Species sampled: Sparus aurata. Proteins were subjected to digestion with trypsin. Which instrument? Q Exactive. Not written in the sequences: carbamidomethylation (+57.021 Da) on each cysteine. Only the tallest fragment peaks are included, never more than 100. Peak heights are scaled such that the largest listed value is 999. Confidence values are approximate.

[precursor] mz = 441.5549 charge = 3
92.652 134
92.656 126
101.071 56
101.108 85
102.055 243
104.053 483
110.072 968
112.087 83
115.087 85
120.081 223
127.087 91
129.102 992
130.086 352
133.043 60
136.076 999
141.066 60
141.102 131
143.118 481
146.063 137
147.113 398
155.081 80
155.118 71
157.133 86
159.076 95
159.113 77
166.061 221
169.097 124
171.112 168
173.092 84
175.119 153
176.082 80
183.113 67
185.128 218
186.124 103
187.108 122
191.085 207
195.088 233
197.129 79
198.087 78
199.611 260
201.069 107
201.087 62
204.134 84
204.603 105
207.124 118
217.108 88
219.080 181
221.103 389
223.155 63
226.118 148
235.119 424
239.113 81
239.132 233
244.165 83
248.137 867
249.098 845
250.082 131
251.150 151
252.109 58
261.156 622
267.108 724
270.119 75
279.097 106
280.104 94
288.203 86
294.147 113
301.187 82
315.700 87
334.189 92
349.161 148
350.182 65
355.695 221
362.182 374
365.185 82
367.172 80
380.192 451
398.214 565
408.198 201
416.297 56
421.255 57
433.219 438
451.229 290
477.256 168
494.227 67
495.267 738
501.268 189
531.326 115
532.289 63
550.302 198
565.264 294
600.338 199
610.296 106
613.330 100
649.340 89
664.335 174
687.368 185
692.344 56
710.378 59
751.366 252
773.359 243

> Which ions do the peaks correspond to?
147.113: y1; 204.134: y2; 261.156: y3; 398.214: y4; 199.611: y4++; 495.267: y5; 248.137: y5++; 610.296: y6; 773.359: y7; 267.108: b2; 380.192: b3; 451.229: b4; 226.118: b4++; 550.302: b5; 129.102: y1-H2O; 130.086: y1-NH3; 186.124: y2-H2O; 187.108: y2-NH3; 249.098: b2-H2O; 362.182: b3-H2O; 433.219: b4-H2O; 532.289: b5-H2O; 102.055: a1; 239.113: a2; 143.118: AV-CO internal; 157.133: IA-CO internal; 171.112: AV internal; 185.128: IA internal; 195.088: HG internal; 207.124: PH-CO internal; 223.155: HI-CO internal; 235.119: PH internal; 251.150: HI internal; 252.109: HGG internal; 279.097: YD internal; 349.161: PHGG internal; 421.255: HIAV internal; 101.108: Imm-K; 110.072: Imm-H; 136.076: Imm-Y

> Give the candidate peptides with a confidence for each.
EHIAVYDPHGGK, near certain, 99%

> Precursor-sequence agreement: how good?
From the calculated m/z, 441.5544, an error of +1.0 ppm follows.

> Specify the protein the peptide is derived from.
Glutamine synthetase (LOC115592361, A0A671YVC0), residues 283 to 294.

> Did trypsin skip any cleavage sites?
Count: 0.

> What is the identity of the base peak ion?
That peak, m/z 136.076, is Imm-Y: the immonium ion of tyrosine.